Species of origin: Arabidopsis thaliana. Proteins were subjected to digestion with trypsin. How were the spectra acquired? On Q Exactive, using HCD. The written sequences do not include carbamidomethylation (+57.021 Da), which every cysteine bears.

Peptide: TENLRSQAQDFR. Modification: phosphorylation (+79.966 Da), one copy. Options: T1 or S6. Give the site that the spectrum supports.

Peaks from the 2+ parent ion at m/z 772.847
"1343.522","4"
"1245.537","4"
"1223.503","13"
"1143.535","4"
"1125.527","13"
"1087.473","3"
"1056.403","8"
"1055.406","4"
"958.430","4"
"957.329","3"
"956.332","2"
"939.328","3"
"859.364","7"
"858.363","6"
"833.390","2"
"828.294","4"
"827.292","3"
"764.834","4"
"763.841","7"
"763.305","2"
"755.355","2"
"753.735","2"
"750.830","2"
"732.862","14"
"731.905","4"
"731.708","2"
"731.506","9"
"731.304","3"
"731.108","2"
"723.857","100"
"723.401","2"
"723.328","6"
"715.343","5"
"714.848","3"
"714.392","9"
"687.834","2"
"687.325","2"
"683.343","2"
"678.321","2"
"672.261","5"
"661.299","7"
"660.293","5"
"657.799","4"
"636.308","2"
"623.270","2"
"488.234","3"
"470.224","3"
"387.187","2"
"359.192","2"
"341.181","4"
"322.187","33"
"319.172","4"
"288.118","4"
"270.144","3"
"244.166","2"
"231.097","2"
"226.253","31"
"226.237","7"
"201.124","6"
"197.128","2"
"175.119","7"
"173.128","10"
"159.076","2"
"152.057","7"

The signal assigned to b2 at 231.097, y10^2 at 657.799 and y8 at 1087.473 is compatible with S6 and not with T1. The modified site is S6, giving TENLRS(ph)QAQDFR.

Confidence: near certain
Peak labels: 723.857 is prec-H3PO4^2; 322.187 is y2; 1125.527 is b10-H3PO4; 1223.503 is b10; 763.841 is prec-H2O^2; 175.119 is y1; 657.799 is y10^2; 1087.473 is y8; 763.305 is b6-H2O; 231.097 is b2; 636.308 is y5; 833.390 is y7-H3PO4; 683.343 is b6-H3PO4